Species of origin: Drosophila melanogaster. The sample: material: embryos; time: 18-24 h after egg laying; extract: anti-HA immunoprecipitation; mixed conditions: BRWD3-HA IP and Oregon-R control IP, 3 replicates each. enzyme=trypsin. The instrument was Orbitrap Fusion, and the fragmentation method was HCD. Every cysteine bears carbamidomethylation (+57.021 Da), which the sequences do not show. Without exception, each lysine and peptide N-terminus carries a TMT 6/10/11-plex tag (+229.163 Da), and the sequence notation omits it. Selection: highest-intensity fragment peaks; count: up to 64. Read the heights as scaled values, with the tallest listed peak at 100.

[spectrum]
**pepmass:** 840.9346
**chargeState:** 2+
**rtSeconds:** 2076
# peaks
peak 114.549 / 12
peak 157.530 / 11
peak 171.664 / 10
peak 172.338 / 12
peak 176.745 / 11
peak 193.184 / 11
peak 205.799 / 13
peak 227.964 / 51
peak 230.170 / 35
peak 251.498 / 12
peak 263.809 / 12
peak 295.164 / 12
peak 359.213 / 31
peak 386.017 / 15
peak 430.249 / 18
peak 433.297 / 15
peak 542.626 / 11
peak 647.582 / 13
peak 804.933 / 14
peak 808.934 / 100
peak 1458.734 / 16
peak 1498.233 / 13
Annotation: 230.170 (intact tag), 359.213 (b1), 430.249 (b2), 433.297 (y2), 808.934 (precursor-CH4SO++)
Matches: {"EAPSSSQANM(ox)GK": "fairly high, 90%"}
Modifications: oxidation on M10
Calculated mass: 1679.8554 Da
Precursor error: -0.5 ppm
Protein: LD23562p (EG:8D8.4, Q8MR29)
Residues: 33-44
Species: Drosophila melanogaster
Precursor neutral mass: 1679.855 Da
Stretches of unproven order: P3-M10, G11-K12